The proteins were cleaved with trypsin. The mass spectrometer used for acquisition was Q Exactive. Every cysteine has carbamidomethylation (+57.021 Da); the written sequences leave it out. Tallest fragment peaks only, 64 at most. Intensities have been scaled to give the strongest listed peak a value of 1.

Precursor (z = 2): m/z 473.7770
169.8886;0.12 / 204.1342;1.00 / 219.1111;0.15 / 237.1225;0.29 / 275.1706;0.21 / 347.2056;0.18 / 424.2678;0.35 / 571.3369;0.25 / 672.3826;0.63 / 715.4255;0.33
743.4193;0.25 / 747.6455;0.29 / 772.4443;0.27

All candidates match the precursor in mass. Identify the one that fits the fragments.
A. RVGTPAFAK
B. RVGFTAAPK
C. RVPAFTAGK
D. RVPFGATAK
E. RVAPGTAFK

Result: C, RVPAFTAGK.

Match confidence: 99%
Matched peaks: {"y2+": 204.1342, "b6+": 672.3826, "b4+": 424.2678, "a7+": 715.4255, "b7+": 743.4193, "b5+": 571.3369, "y3+": 275.1706, "internal AF": 219.1111}